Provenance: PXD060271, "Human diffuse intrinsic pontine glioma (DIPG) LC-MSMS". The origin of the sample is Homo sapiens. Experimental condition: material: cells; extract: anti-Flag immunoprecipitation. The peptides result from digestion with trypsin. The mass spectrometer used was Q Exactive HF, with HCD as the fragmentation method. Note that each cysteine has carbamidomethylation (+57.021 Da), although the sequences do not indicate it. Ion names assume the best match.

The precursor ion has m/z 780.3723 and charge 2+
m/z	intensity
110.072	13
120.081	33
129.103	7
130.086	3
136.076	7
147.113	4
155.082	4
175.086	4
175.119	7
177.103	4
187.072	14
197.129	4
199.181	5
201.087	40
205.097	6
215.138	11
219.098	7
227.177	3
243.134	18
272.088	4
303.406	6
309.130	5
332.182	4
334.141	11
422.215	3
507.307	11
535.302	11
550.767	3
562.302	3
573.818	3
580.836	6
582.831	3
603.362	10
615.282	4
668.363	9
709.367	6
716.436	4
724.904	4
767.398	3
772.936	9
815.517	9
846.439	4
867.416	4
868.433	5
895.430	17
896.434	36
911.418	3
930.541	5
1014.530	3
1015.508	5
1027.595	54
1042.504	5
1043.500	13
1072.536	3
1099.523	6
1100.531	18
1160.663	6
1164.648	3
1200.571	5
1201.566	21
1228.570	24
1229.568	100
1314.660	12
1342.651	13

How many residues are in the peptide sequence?
A total of 13 residues.

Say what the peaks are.
y2 = 219.098, y3 = 332.182, b4 = 562.302, b5 = 709.367, b7 = 895.430, b8 = 1042.504, b9 = 1099.523, b10 = 1228.570, y2-H2O = 201.087, a10 = 1200.571, int(FGE) = 334.141, imm F = 120.081, imm Y = 136.076

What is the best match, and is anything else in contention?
{"IREYFGEFGEIEA": 0.99}